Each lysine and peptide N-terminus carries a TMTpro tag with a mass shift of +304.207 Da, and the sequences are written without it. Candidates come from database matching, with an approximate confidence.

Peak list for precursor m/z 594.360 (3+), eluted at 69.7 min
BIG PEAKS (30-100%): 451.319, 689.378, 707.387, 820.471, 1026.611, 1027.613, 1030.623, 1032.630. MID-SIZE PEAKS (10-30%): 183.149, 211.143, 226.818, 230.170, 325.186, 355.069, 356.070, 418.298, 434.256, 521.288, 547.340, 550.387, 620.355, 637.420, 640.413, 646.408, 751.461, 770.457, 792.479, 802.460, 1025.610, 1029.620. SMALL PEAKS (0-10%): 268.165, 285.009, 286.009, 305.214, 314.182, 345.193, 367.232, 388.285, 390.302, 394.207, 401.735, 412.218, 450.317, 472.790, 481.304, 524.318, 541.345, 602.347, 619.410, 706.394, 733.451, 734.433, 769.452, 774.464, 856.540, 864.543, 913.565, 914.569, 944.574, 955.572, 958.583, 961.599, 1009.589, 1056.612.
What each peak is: y1 +K at 451.32; y2 +V at 550.39; y3 +S at 637.42; y4 +N at 751.46; y5 +L at 864.54; y6 +P at 961.60; y6^2 at 481.30; b1 +E at 434.26; b2 +S at 521.29; b3 +V at 620.36; b4 +S at 707.39; b5 +L at 820.47; y3-H2O at 619.41; y4-H2O at 733.45; y4-NH3 at 734.43; y4-H2O^2 at 367.23; y6-NH3 at 944.57; y6-NH3^2 at 472.79; b3-H2O at 602.35; b4-H2O at 689.38; b5-H2O at 802.46; a5 at 792.48; internal LP-CO at 183.15; internal LP at 211.14; internal PLN at 325.19; internal PLNS at 412.22; tag ion at 305.21
Proposed peptide: ESVSLPLNSVK
Confidence: 99%
Elemental formula: C67[13C]14H139N15[15N]4O24 | Matched intensity: 44% | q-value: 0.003 | Residues whose order the peaks leave open: none

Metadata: Peptides were generated by digestion with trypsin. The spectra were recorded on Orbitrap Fusion Lumos.